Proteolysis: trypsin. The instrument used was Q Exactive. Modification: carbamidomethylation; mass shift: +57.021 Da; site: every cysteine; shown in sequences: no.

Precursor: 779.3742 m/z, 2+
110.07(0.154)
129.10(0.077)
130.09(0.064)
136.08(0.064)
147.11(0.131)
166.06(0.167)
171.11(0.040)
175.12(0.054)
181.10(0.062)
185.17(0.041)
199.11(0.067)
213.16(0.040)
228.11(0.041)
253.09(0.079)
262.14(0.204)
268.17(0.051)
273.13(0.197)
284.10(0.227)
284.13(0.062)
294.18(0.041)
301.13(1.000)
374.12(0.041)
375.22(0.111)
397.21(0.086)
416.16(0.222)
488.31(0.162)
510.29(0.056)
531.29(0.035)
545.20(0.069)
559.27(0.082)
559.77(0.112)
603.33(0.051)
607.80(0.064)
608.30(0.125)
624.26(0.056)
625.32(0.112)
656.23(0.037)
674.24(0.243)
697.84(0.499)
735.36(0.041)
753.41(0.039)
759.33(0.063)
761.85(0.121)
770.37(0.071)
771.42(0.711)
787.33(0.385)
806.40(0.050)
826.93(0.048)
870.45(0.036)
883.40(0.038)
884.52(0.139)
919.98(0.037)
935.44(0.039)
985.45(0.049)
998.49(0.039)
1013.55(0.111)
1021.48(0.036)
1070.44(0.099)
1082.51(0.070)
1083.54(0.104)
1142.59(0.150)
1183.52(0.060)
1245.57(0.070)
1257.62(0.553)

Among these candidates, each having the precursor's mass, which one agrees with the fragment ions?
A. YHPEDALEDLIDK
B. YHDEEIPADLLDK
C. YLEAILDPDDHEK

Candidate B. b and y ions matched in the spectrum: 10 for A, 18 for B and 2 for C.

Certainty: 99%
Explained peaks: imm. H (110.07), y1-H2O (129.10), y1-NH3 (130.09), imm. Y (136.08), y1 (147.11), HD internal (253.09), y2 (262.14), a2 (273.13), PAD internal (284.13), b2 (301.13), DEE internal (374.12), y3 (375.22), IPAD internal (397.21), b3 (416.16), y4 (488.31), PADLL internal (510.29), b4 (545.20), y5 (603.33), PADLLD internal (625.32), b5-H2O (656.23), b5 (674.24), y12++ (697.84), y7-H2O (753.41), a6 (759.33), parent-H2O++ (770.37), y7 (771.42), b6 (787.33), y8 (884.52), y9 (1013.55), b9 (1070.44), y10 (1142.59), b10 (1183.52), y11 (1257.62)